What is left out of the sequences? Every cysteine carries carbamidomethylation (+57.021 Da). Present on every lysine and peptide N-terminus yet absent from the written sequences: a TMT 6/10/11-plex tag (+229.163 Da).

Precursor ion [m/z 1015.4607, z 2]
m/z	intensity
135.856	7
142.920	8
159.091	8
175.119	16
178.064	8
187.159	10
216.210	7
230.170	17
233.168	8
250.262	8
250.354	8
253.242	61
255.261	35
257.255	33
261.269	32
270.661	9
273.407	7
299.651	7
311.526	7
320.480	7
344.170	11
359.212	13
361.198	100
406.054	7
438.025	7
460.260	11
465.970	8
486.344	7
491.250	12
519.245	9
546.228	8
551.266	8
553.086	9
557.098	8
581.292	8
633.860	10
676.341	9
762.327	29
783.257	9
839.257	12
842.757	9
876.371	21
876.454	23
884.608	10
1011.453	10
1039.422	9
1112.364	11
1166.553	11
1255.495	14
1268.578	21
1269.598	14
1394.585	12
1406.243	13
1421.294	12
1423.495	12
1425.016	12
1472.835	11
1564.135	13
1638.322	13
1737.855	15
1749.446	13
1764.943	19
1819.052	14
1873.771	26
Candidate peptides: {"ECQDNYDTVISDWR": "confident, 99%"}
Molecular formula: C83[13C]4H129N22[15N]O31S; Precursor mass error: +0.9 ppm; Share of listed intensity explained: 34%; Species: Mytilus galloprovincialis
Interpreted peaks: 175.119: y1, 361.198: y2, 676.341: y5, 876.454: y7, 1268.578: y10, 359.212: b1, 519.245: b2, 762.327: b4, 876.371: b5, 1039.422: b6, 1255.495: b8, 344.170: y2-NH3, 546.228: y4-NH3, 491.250: a2, 159.091: immonium W, 230.170: whole tag

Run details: The biological source of the sample is Mytilus galloprovincialis. Sample conditions: run type: fraction series; material: gills; mixed conditions: control, solvent control (acetone) and TDCPP 10 µg/L at 7 and 28 days; extract: high pH reversed-phase peptide fraction; fraction: fraction 2. The sample was digested using trypsin. MS/MS acquired on LTQ Orbitrap Elite.